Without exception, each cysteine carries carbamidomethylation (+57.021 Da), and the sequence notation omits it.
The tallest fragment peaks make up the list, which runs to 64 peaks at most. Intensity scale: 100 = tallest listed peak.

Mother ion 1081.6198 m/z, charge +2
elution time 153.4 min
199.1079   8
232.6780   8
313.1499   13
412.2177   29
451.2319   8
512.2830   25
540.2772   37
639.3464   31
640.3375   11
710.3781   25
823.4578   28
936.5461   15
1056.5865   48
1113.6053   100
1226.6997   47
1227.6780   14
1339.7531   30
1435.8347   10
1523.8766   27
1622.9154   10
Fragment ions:
199.1079: b2
313.1499: b4
412.2177: b5
451.2319: y3
512.2830: a7
540.2772: b7
639.3464: b8
710.3781: b9
823.4578: b10
936.5461: b11
1056.5865: y9
1113.6053: y10
1226.6997: y11
1339.7531: y12
1435.8347: y13-NH3
1523.8766: y14
Match: PTGGVGAVALLIGPNAPLIFER
Estimated confidence: probable, 90%
PTMs: none
Error: -0.4 ppm
Precursor neutral mass: 2161.225 Da
Order taken from the database: P1-T2, G6-A7, P14-I19, F20-R22

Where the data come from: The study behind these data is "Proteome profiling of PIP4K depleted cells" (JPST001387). The sample was obtained from Homo sapiens. Conditions of this sample: strain: U2OS; material: cells. The digest was prepared with trypsin. Spectra from Q Exactive.